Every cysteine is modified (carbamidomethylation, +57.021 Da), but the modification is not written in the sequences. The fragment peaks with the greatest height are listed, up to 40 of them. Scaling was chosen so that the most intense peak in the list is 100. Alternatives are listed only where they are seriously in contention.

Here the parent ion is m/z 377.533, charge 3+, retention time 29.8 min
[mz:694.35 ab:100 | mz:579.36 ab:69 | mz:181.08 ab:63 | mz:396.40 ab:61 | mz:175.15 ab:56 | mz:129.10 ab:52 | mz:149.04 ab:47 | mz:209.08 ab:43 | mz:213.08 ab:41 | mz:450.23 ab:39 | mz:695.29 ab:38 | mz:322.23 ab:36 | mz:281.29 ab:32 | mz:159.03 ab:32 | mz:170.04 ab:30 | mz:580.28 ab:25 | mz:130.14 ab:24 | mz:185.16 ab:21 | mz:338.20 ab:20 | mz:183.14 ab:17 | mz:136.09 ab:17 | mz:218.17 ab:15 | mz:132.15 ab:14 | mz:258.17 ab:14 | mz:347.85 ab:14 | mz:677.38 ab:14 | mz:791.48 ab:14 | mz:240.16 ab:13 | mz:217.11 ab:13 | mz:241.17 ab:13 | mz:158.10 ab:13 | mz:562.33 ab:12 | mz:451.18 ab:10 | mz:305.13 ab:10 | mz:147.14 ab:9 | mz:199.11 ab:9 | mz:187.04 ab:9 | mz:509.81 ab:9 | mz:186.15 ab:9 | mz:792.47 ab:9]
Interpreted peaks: 175.15 = y1+; 322.23 = y2+; 450.23 = y3+; 579.36 = y4+; 694.35 = y5+; 347.85 = y5++; 791.48 = y6+; 396.40 = y6++; 158.10 = y1-NH3+; 562.33 = y4-NH3+; 677.38 = y5-NH3+; 209.08 = b2-H2O+; 199.11 = a2+; 451.18 = y3+ 13C; 580.28 = y4+ 13C; 695.29 = y5+ 13C; 792.47 = y6+ 13C
Peptide: EPIPDEKFR
Probability: 99%
Mods: none
Formula: C51H79N13O16
Calculated mass: 1129.5768 Da
Intensity explained: 52%
From protein: Putative Rieske 2Fe-2S iron-sulfur protein MSMEG_6410/MSMEI_6242 (MSMEG_6410, A0R635)
Protein positions: 380-388
Neutral mass: 1129.577 Da
Stretches of unproven order: E1-I3

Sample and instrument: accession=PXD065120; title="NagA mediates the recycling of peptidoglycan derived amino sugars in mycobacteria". The sample was taken from Mycolicibacterium smegmatis. Conditions of this sample: material: whole cells; medium: Middlebrook 7H9; time: mid-exponential phase (OD600 0.8); genotype: nagA deletion mutant. Proteolysis was carried out with trypsin. The instrument used was Orbitrap Fusion. MS2 resolution: low (0.5 m/z tolerance).